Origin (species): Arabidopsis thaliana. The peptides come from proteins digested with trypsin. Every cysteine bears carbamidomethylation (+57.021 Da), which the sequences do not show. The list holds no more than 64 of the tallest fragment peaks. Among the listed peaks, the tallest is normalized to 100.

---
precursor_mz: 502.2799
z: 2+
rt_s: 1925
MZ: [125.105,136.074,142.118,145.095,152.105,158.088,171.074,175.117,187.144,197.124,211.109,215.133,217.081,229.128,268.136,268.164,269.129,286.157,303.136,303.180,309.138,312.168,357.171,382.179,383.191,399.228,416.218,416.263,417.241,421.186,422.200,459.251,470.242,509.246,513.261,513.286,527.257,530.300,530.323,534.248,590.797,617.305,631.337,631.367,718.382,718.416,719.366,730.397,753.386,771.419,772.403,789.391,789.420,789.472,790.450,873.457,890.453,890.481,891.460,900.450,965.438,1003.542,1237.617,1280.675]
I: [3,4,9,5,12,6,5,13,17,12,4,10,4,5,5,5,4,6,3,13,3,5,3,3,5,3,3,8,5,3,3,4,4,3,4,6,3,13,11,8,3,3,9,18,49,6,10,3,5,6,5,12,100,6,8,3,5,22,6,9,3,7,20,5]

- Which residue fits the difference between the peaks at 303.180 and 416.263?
  The gap comes to 113.083. The residue that fits is leucine or isoleucine (L/I), residue mass 113.084.

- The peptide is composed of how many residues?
  10 amino acid residues.

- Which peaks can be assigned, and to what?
  y1 +R (175.117), y3 +GA (303.180), y4 +L (416.263), y5 +N (530.300), y7 +ST (718.382), y8 +A (789.420), y9 +T (890.481), y2-NH3 (229.128), y4-NH3 (399.228), y5-NH3 (513.286), y8-H2O (771.419), y8-NH3 (772.403), y9-NH3 (873.457), b3-H2O (268.164), a2 (187.144)

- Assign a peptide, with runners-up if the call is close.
  LTASTNLGAR (99%)

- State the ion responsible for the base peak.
  At m/z 789.420: y8, corresponding to the last 8 residues (ASTNLGAR), charge 1+.

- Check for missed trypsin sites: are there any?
  No, none.

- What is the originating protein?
  Sulfite oxidase (SOX, Q9S850), residues 144 to 153 (not unique: other genes encoding it, 1).